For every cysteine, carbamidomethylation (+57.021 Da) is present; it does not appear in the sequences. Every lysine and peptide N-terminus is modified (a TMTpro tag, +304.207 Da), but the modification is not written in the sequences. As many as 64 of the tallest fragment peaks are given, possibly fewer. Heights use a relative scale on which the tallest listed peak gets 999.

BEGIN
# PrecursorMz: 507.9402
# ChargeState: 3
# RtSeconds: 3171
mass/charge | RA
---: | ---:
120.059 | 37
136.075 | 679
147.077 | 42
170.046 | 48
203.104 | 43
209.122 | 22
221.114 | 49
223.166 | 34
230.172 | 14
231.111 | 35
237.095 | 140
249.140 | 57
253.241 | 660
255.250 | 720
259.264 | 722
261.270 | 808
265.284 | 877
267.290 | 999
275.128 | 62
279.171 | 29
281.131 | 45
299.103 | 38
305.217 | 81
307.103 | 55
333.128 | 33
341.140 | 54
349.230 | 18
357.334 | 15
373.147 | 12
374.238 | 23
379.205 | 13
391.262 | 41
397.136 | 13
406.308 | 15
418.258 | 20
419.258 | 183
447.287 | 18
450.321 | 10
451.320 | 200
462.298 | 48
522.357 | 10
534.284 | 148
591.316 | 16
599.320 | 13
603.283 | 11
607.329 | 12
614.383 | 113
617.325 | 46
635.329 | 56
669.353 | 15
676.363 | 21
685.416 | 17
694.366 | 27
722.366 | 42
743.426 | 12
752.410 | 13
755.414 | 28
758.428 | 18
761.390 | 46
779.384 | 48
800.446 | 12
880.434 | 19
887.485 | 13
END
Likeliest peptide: NDTSGEYK
How sure: very strong
Next best: none in contention
Modified residues: only the fixed ones
Precursor mass error: +1.3 ppm
Neutral mass: 1520.799 Da
Residues whose order the peaks leave open: none
Peak assignments: 136.075 is immonium Y | 451.320 is y1 | 419.258 is b1 | 534.284 is b2 | 614.383 is y2 | 305.217 is intact tag | 635.329 is b3 | 779.384 is b5 | 617.325 is b3-H2O | 722.366 is b4 | 391.262 is a1 | 694.366 is a4 | 887.485 is y5 | 743.426 is y3 | 800.446 is y4

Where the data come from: This sample is of Cricetulus griseus origin. Sample conditions: run type: fraction series; strain: CHO-K1 GS; material: cells; extract: tryptic peptides, high pH reversed-phase fraction; fraction: fraction 1. Protein digestion was performed with trypsin. Instrument of acquisition: timsTOF Pro.